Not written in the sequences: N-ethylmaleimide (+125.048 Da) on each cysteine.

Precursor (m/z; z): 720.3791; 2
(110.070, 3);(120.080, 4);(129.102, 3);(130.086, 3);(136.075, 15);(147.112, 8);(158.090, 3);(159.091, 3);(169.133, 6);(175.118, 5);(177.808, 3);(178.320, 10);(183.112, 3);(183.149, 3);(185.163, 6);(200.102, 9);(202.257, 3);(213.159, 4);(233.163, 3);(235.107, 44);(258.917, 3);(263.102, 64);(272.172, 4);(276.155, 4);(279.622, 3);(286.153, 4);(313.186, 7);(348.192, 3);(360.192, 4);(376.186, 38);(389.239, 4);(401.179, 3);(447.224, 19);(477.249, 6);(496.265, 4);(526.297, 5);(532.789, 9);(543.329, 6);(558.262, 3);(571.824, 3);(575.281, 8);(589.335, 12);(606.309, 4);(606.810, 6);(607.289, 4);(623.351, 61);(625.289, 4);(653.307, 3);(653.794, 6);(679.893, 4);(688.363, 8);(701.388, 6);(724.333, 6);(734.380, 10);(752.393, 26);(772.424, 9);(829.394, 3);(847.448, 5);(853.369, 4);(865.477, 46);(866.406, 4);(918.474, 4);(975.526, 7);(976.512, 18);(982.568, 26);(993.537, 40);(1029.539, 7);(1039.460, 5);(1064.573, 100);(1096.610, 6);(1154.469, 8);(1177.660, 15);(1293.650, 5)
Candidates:
1. DFIAQLEPHLEK, 99%
Modified residues: none | Molecular formula: C66H102N16O20 | Precursor error: -1.4 ppm | Intensity explained: 72% | Backbone bonds with an ion: 10 of 11 | Residues the ladder does not order: D1-F2
Peak assignments:
110.070  immonium H
120.080  immonium F
129.102  y1-H2O
130.086  y1-NH3
147.112  y1
200.102  AQ internal
235.107  a2
263.102  b2
276.155  y2
313.186  IAQ internal
348.192  a3
376.186  b3
389.239  y3
447.224  b4
477.249  LEPH internal
526.297  y4
532.789  y9^2+
575.281  b5
589.335  y10^2+
623.351  y5
688.363  b6
734.380  y6-H2O
752.393  y6
865.477  y7
975.526  y8-H2O
976.512  y8-NH3
993.537  y8
1064.573  y9
1177.660  y10
1293.650  b11

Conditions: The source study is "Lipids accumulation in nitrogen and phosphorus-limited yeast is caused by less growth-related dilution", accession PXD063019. The study's record names Yarrowia lipolytica and Rhodotorula toruloides. Cleavage enzyme: trypsin. Precursor fragmentation: HCD.